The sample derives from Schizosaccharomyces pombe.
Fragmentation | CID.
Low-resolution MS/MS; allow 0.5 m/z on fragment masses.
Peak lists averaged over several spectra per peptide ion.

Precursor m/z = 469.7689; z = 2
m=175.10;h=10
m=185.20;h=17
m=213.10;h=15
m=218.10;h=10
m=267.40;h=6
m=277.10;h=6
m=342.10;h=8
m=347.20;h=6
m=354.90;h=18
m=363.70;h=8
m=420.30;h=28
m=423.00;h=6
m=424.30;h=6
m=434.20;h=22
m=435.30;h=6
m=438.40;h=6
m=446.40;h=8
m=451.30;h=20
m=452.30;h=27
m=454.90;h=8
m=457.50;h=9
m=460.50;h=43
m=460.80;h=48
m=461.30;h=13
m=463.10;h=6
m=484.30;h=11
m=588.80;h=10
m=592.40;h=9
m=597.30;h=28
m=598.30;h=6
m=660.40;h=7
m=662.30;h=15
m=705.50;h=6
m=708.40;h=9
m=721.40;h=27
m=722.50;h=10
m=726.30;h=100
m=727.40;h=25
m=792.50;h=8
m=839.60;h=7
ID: VLEIHEAK, high, 99%
Modifications: none
Formula: C42H71N11O13
Explained intensity: 60%
Bond coverage: 7 of 7
Protein: SWI/SNF and RSC complexes subunit ssr4 (ssr4, Q9P7Y0)
Stretches of unproven order: none
Ion assignments: y2+ +AK = 218.10 | y3+ +E = 347.20 | y4+ +H = 484.30 | y5+ +I = 597.30 | y6+ +E = 726.30 | y6++ = 363.70 | y7+ +L = 839.60 | y7++ = 420.30 | b2+ +VL = 213.10 | b3+ +E = 342.10 | b5+ +IH = 592.40 | b6+ +E = 721.40 | b7+ +A = 792.50 | y6-H2O+ = 708.40 | a2+ = 185.20 | p-H2O++ = 460.80 | y5+ M+1 = 598.30 | b6+ M+1 = 722.50 | y6+ M+1 = 727.40